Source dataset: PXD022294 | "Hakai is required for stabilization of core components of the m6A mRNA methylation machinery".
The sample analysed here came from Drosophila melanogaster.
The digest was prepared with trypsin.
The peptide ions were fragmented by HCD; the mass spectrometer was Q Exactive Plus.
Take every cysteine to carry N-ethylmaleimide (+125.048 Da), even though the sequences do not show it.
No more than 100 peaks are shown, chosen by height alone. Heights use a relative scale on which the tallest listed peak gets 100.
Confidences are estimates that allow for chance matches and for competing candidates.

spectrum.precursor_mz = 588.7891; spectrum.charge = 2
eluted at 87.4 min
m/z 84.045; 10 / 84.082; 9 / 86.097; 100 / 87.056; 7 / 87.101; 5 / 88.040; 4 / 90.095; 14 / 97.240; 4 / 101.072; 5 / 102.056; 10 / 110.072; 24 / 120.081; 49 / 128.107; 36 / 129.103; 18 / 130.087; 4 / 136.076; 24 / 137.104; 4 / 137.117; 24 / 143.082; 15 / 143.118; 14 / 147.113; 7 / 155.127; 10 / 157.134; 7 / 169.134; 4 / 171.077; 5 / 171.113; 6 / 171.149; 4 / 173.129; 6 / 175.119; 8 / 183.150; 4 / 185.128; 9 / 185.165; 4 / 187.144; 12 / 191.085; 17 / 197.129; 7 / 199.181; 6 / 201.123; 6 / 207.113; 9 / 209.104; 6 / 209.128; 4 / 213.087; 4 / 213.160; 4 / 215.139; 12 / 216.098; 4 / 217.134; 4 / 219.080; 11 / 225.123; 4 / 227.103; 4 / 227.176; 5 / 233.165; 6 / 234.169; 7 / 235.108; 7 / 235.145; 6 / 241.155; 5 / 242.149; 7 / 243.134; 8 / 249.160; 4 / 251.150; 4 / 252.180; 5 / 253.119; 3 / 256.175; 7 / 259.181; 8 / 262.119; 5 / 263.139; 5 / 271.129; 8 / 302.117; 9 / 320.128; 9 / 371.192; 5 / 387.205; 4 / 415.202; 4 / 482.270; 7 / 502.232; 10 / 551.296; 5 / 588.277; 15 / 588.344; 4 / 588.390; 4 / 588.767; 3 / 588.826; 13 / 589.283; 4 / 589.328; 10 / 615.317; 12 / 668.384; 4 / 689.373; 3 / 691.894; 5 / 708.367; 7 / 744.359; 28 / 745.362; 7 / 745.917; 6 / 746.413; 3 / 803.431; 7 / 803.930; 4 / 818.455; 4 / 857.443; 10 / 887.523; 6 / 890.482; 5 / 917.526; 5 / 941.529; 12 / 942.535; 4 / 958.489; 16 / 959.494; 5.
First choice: SMTIEIMEGR(+10)
Match probability: 0.99
Formula: C41[13C]6H83N9[15N]4O17S2 | Precursor error: +7.0 ppm | Explained intensity: 31% | Backbone bonds with an ion: 8 of 9 | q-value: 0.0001 | From protein: Succinate dehydrogenase [ubiquinone] flavoprotein subunit, mitochondrial (SdhA, Q94523) | Species: Drosophila melanogaster | Observed mass: 1175.564 Da
Peak labels: 84.045 (immonium E-H2O), 86.097 (immonium L/I), 87.101 (immonium L/I 13C), 102.056 (immonium E), 185.128 (y1), 191.085 (a2), 219.080 (b2), 225.123 (y2-NH3), 242.149 (y2), 302.117 (b3-H2O), 320.128 (b3), 371.192 (y3), 415.202 (b4-H2O), 502.232 (y4), 615.317 (y5), 744.359 (y6), 745.362 (y6 13C), 857.443 (y7), 958.489 (y8), 959.494 (y8 13C)